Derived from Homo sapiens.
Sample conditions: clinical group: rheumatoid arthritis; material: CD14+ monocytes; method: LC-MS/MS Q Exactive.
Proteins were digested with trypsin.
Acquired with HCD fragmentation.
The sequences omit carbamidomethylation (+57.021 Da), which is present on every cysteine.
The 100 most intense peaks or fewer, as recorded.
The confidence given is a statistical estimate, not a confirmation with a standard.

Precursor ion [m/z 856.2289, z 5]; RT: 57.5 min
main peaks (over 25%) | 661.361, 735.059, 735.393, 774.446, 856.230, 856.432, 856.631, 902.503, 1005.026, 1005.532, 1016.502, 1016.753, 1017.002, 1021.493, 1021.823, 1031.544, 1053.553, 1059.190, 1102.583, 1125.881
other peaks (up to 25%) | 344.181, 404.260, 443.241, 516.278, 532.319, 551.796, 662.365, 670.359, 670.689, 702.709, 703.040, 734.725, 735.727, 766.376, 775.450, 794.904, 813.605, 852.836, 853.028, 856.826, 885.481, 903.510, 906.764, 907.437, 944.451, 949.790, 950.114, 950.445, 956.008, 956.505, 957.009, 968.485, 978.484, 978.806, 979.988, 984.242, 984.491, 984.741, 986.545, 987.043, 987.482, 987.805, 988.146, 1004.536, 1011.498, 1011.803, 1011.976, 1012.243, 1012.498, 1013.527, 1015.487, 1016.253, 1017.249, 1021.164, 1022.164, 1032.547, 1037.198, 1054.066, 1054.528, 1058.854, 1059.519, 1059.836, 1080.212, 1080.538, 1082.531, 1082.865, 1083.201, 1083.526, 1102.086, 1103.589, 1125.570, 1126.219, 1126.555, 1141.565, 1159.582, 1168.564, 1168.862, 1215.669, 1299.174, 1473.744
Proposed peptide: TLEEEAKTHEAQIQEMRQKHSQAVEELAEQLEQTKR via the M+1 peak
Estimated confidence: 0.70
Runners-up: TLEEEAKTHEAQIQEMRQKHSQ(+0.98)AVEELAEQLEQTKR, 0.05; something unlisted, 0.25
Precursor neutral mass: 4276.108 Da (M+1 peak)
Matched peaks (first sequence): 661.361 (y5), 1102.583 (y9), 774.446 (y6), 1021.493 (b9-18), 1031.544 (y8), 902.503 (y7), 1053.553 (y18-18^2+), 1059.190 (b27^3+ isotope), 1082.865 (b28^3+ isotope), 532.319 (y4), 1083.201 (b28^3+ 2nd isotope), 1103.589 (y9 isotope), 1059.519 (b27^3+ 2nd isotope), 775.450 (y6 isotope), 1032.547 (y8 isotope), 1021.164 (b26^3+), 662.365 (y5 isotope), 1125.570 (y28^3+), 903.510 (y7 isotope), 1082.531 (b28^3+), 1058.854 (b27^3+), 1013.527 (y8-18), 885.481 (y7-17), 1473.744 (y12), 516.278 (y8^2+), 551.796 (y9^2+), 404.260 (y3), 344.181 (b3), 443.241 (y7-17^2+), 1215.669 (y10)